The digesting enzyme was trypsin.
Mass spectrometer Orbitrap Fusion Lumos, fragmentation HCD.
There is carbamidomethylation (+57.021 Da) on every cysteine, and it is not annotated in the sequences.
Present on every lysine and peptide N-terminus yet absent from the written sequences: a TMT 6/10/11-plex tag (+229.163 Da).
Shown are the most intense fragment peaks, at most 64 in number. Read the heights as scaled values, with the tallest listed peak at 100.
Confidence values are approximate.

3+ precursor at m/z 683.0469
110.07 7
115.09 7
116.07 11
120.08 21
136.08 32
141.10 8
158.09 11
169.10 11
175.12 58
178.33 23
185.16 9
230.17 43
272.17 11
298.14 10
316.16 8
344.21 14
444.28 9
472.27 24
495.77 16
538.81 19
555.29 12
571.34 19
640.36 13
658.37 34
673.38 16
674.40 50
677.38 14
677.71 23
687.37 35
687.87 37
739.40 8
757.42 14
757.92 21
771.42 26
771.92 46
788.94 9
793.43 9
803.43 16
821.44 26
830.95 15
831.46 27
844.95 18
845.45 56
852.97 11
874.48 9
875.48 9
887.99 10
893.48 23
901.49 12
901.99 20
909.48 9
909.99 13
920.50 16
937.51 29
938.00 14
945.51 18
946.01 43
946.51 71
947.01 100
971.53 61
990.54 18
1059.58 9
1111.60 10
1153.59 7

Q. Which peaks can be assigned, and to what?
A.
175.12,y_1+
674.40,y_6+
803.43,y_7+
874.48,y_8+
971.53,y_9+
344.21,b_1+
472.27,b_2+
571.34,b_3+
658.37,b_4+
821.44,b_5+
920.50,b_6+
538.81,b_7++
687.37,b_10++
771.42,b_12++
844.95,b_13++
901.49,b_14++
158.09,y_1-NH3+
640.36,b_4-H2O+
1059.58,b_7-NH3+
444.28,a_2+
298.14,int. PAE
316.16,int. PAF
120.08,Imm-F
136.08,Imm-Y
230.17,whole tag
687.87,b_10++ isotope
771.92,b_12++ isotope
875.48,y_8+ isotope
901.99,b_14++ isotope

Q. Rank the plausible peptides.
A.
* NQVSYVRPAEPAFLAR (secure)

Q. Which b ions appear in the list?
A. b1, b2, b3, b4, b5, b6, b7, b10, b12, b13 and b14.

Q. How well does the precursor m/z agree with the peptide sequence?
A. The calculated value is m/z 683.0477, and the resulting error is -1.2 ppm.